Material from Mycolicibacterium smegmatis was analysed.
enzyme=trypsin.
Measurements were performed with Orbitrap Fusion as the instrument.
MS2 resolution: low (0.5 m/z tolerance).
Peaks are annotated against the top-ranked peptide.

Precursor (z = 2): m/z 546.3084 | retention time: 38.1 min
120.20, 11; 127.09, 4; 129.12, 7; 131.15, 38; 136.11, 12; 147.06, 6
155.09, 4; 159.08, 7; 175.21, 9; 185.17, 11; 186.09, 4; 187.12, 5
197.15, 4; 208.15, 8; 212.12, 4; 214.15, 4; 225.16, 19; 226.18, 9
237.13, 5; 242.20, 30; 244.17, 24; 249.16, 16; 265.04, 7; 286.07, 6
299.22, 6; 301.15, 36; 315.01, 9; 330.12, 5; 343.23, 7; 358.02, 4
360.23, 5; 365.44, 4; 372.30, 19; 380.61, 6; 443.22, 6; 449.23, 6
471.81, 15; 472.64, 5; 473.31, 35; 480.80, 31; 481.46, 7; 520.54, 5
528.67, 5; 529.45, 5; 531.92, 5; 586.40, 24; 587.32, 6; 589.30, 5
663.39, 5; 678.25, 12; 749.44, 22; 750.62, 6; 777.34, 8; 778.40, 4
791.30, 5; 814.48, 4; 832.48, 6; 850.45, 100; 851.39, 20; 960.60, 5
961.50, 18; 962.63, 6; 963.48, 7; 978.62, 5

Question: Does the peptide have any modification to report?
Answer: No reportable modification.

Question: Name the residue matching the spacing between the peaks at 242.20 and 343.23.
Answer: Taking the difference yields 101.03, in agreement with threonine (T), residue mass 101.05.

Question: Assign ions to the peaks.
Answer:
- 147.06: y1 +K
- 244.17: y2 +P
- 301.15: y3 +G
- 372.30: y4 +A
- 473.31: y5 +T
- 237.13: y5++
- 586.40: y6 +L
- 749.44: y7 +Y
- 850.45: y8 +T
- 978.62: y9 +Q
- 242.20: b2 +LQ
- 343.23: b3 +T
- 129.12: y1-H2O
- 832.48: y8-H2O
- 960.60: y9-H2O
- 961.50: y9-NH3
- 480.80: y9-H2O++
- 225.16: b2-NH3
- 214.15: a2
- 136.11: Imm-Y
- 587.32: y6 13C
- 750.62: y7 13C
- 851.39: y8 13C
- 962.63: y9-NH3 13C

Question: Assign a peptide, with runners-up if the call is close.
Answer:
- LQTYLTAGPK	0.99

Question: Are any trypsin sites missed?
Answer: None present.

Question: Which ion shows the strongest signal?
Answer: m/z 850.45 is due to y8, that is, the last 8 residues (TYLTAGPK), charge 1+.